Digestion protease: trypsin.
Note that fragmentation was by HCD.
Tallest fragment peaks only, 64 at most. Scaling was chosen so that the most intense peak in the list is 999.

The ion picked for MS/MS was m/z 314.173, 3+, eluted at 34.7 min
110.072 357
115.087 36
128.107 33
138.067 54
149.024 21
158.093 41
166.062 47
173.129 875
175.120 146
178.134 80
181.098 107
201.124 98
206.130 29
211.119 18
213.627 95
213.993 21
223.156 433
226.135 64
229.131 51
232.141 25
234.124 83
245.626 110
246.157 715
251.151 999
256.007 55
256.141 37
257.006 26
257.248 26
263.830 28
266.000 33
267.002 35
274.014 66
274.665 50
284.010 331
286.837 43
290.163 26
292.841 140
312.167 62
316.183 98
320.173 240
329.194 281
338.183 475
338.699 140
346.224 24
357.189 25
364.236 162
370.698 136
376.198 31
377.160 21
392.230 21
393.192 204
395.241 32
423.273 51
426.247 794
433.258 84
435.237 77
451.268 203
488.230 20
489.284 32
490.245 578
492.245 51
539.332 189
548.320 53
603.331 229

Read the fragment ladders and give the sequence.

Neutral mass 939.497 Da (precursor m/z 314.173, 3+).

y series, C-terminal end first, starting from the mass of water plus a proton (19.018):
y1 175.120: +156.102 = R
y2 246.157: +71.037 = A
y3 393.192: +147.035 = M(+15.99)
y4 490.245: +97.053 = P
y5 603.331: +113.086 = L/I
Last y ion to MH+: 337.17 = residues left unassigned

b series, N-terminal end first, starting from the mass of a proton (1.007):
b2 201.124: +200.117 = a mass that would fit L/I + S, or T + V
b3 338.183: +137.059 = H
b4 451.268: +113.085 = L/I
b5 548.320: +97.052 = P
Step from the final b ion to the whole peptide (MH+ - H2O): 374.17 = residues left unassigned

So far the sequence reads (200.117 Da)HLPM[Oxidation]AR, with masses in place of the unread parts. Read L as L or I.

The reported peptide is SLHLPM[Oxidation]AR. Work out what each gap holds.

- SL: calculated 200.116, observed 200.117
Total: 939.496 Da calculated, 939.497 Da from the precursor.

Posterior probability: 99%
Fragment ions: 251.151 int(LH), 173.129 a2, 426.247 y4-64, 246.157 y2, 490.245 y4, 338.183 b3, 223.156 int(LH-28), 110.072 immonium H, 329.194 y3-64, 320.173 b3-18, 603.331 y5, 393.192 y3, 451.268 b4, 539.332 y5-64, 364.236 int(LHL), 175.120 y1, 338.699 y6-64^2+, 292.841 parent-64^3+, 370.698 y6^2+, 245.626 y4^2+, 201.124 b2, 213.627 y4-64^2+, 433.258 b4-18, 226.135 b4^2+, 548.320 b5, 423.273 a4, 229.131 y2-17, 274.665 b5^2+, 158.093 y1-17